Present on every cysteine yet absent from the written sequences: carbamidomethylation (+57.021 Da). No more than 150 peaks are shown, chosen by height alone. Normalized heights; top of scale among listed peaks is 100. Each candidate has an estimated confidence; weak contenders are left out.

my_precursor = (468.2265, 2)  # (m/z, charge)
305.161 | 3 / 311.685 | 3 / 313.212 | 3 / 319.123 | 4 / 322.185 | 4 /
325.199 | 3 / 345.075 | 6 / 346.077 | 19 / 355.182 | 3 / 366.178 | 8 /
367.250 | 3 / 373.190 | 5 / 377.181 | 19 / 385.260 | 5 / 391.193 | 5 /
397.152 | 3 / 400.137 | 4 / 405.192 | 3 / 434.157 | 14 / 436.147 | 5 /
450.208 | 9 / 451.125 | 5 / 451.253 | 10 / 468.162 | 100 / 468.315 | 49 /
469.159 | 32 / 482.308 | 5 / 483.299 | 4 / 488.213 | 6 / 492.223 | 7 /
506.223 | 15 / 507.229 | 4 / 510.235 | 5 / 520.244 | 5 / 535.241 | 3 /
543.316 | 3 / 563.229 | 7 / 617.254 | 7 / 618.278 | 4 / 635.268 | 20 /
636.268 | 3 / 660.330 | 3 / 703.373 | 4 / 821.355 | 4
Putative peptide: FQETGSMK(+8)
Est. probability: 0.90
Monoisotopic mass: 934.4310 Da
Intensity explained: 15%
Bonds covered: 4 of 7
Protein match: Very large A-kinase anchor protein (CRYBG3, Q68DQ2)
Position in protein: 997-1004
Species: Homo sapiens
Precursor neutral mass: 934.438 Da
Order not fixed by the main ion series: F1-Q2, S6-K8
Labelled peaks: 373.190 y3, 660.330 y6, 405.192 b3, 506.223 b4, 563.229 b5, 355.182 y3-18, 488.213 b4-18, 377.181 a3, 507.229 b4+i

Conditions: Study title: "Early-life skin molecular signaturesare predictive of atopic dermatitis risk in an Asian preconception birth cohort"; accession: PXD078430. The specimen is from Homo sapiens. The sample: material: skin tape strip (antecubital fossa); time: week 1. The proteins were cleaved with trypsin. Mass spectrometer Orbitrap Eclipse, fragmentation HCD.